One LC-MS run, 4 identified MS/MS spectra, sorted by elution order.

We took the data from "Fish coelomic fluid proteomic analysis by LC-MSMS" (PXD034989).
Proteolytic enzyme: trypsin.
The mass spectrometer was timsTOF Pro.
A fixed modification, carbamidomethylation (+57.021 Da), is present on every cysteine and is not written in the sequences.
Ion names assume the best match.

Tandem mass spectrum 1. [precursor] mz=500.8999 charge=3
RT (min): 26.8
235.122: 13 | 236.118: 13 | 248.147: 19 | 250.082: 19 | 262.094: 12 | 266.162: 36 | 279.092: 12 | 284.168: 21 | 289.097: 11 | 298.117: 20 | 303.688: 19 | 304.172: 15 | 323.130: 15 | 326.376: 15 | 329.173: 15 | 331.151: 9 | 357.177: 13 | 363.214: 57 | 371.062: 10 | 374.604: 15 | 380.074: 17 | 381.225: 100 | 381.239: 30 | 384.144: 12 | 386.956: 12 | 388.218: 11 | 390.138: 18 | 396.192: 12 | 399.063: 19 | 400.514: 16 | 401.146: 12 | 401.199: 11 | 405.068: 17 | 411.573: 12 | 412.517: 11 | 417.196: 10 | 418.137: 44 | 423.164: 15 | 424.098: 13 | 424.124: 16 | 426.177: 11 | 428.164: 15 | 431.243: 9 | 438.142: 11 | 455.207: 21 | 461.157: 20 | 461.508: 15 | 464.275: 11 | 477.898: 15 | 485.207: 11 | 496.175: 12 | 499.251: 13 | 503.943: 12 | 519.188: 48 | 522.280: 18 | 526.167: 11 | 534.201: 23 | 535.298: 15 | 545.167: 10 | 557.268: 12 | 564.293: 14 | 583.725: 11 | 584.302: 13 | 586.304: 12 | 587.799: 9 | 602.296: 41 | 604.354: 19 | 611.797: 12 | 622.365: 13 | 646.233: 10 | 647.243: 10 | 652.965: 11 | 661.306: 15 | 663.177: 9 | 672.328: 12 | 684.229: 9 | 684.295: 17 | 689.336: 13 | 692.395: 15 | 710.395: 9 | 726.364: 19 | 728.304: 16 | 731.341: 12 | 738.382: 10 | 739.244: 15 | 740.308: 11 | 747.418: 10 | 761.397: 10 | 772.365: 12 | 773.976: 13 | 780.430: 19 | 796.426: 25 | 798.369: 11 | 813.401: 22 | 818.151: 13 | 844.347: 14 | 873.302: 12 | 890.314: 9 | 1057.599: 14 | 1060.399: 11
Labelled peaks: 381.225 is y3, 363.214 is y3-H2O, 519.188 is b4, 266.162 is y2-H2O, 796.426 is y7, 284.168 is y2, 390.138 is b3, 622.365 is y5, 611.797 is y10-NH3 2+
Assignment: TCQEWSSQIPHK - 90%
Matched intensity: 20%
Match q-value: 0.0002

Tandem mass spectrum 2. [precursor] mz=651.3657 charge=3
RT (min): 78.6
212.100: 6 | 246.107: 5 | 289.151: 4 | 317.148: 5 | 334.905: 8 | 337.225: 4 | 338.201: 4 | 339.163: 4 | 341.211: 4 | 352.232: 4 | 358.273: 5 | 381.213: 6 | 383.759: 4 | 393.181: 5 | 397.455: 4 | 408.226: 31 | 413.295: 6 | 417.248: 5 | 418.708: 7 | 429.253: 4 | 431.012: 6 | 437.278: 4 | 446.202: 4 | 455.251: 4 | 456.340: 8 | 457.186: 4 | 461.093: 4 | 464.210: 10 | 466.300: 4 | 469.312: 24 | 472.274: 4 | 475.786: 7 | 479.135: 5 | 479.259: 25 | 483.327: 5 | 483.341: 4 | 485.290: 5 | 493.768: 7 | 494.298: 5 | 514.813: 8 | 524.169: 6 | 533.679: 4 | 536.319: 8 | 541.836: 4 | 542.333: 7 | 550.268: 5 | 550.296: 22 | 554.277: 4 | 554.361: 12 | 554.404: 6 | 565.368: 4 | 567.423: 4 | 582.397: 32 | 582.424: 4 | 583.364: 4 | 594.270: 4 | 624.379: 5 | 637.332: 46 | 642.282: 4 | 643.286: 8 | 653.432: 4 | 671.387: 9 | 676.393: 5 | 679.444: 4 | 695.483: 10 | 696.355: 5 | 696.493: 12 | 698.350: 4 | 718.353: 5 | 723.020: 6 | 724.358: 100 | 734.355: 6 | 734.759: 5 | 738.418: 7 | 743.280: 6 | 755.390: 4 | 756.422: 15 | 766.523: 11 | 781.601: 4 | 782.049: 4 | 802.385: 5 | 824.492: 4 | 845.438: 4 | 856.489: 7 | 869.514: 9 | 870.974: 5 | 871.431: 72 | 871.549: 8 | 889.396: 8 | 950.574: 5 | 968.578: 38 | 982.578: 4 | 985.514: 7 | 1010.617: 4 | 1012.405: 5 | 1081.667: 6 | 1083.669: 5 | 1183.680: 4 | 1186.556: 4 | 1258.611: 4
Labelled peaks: 724.358 is y8, 871.431 is y9, 637.332 is y7, 968.578 is b9, 582.397 is b5, 408.226 is y4, 479.259 is y5, 469.312 is b4, 550.296 is y6, 766.523 is b7, 695.483 is b6, 475.786 is b9-H2O 2+, 1081.667 is b10, 554.404 is a5, 550.268 is y11 2+, 950.574 is b9-H2O, 246.107 is internal-SSA, 317.148 is internal-SSAA, 483.327 is internal-LKQI, 565.368 is b5-NH3, 383.759 is b7 2+, 1186.556 is y12
Assignment: VLKQILASDLFSSAAFGGK - 99%
Matched intensity: 52%
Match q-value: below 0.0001

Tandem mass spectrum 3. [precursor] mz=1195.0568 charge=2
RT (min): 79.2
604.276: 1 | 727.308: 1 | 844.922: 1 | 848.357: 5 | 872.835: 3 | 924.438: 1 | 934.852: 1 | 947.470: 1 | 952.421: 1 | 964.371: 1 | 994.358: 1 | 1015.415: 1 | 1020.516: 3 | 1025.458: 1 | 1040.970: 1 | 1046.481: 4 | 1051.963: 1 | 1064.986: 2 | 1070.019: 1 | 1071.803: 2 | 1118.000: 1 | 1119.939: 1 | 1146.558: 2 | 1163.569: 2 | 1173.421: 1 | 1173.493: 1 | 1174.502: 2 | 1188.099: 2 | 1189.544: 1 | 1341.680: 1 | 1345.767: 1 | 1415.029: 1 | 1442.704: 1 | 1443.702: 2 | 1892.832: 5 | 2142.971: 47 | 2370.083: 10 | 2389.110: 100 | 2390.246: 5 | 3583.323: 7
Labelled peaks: 2389.110 is parent, 2142.971 is y18, 848.357 is y7, 1046.481 is y9, 1443.702 is b12 M+1, 604.276 is y5, 1442.704 is b12
Assignment: FVPFDQM[Oxidation]YSLVVVEDNNSNR - 90%
Matched intensity: 70%
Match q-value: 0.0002

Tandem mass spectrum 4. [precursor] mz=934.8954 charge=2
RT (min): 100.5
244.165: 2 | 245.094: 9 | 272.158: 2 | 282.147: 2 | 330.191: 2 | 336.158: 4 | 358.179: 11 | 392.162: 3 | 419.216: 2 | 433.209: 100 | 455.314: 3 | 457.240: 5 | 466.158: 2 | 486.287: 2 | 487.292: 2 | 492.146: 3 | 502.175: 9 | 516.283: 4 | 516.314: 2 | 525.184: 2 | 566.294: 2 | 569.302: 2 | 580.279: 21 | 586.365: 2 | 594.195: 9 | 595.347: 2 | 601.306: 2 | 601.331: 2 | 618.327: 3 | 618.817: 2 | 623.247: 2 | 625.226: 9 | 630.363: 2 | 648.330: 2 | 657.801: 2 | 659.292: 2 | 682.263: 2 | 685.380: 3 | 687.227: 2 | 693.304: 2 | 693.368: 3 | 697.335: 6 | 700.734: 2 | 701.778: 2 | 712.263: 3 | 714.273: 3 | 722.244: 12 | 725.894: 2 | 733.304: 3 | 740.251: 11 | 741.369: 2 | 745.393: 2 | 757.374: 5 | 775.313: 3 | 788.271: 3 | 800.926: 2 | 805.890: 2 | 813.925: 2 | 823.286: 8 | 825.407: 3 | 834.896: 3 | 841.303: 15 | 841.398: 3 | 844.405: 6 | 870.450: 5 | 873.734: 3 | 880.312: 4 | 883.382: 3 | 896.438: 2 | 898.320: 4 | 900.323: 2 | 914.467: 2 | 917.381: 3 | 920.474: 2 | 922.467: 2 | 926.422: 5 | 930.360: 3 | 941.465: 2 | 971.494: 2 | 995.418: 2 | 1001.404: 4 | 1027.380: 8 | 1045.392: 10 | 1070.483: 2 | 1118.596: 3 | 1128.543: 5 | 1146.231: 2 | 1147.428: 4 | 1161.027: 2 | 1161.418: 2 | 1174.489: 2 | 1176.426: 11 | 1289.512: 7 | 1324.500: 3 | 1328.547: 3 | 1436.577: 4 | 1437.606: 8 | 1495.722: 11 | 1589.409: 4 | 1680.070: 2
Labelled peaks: 433.209 is y4, 580.279 is y5, 841.303 is b7, 722.244 is b6-H2O, 1176.426 is b10, 358.179 is internal-PM[Oxidation]I, 740.251 is b6, 1045.392 is b9, 245.094 is internal-PM[Oxidation], 823.286 is b7-H2O, 1027.380 is b9-H2O, 1289.512 is b11, 336.158 is y3, 880.312 is b8-H2O, 898.320 is b8, 516.283 is y5-CH4SO, 1436.577 is b12, 492.146 is b4, 392.162 is internal-FPM[Oxidation], 693.368 is y6, 712.263 is a6, 272.158 is y3-CH4SO
Assignment: DTDCTFTGFMLFPM[Oxidation]IG - 99%
Matched intensity: 52%
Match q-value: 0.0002